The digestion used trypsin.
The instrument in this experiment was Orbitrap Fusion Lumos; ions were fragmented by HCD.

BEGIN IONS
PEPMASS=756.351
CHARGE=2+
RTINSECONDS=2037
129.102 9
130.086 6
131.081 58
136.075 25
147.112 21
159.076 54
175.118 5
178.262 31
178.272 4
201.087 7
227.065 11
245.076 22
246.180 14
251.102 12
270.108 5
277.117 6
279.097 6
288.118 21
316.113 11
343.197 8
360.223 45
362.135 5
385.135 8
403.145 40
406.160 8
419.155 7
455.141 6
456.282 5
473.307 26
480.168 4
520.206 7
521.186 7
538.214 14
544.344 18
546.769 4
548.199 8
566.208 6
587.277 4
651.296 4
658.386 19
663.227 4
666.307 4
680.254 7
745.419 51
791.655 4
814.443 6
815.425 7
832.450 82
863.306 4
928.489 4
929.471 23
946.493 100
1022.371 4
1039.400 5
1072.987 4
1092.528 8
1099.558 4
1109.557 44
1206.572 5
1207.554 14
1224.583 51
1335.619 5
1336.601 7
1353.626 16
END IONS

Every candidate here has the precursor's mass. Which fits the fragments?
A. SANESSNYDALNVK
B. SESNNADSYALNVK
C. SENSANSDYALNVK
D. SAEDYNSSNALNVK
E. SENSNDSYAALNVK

D. Match counts for b and y ions: 8 for A, 6 for B, 6 for C, 18 for D and 6 for E.

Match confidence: very high, 99%
Peak annotations:
ion	m/z
y_1-18	129.102
y_1-17	130.086
a_2	131.081
Y immonium	136.075
y_1	147.112
b_2	159.076
int AE	201.087
int ED-18	227.065
int ED	245.076
y_2	246.180
int DY-28	251.102
b_3-18	270.108
int DY	279.097
b_3	288.118
int AED	316.113
y_3-17	343.197
y_3	360.223
b_4-18	385.135
b_4	403.145
y_4-17	456.282
y_4	473.307
int DYNS	480.168
a_5	538.214
y_5	544.344
y_10-17^2+	546.769
b_5-18	548.199
b_5	566.208
y_6	658.386
b_6-17	663.227
b_6	680.254
y_7	745.419
y_8-18	814.443
y_8-17	815.425
y_8	832.450
y_9-18	928.489
y_9-17	929.471
y_9	946.493
b_10-17	1022.371
b_10	1039.400
y_10-17	1092.528
y_10	1109.557
y_11-18	1206.572
y_11-17	1207.554
y_11	1224.583
y_12-18	1335.619
y_12-17	1336.601
y_12	1353.626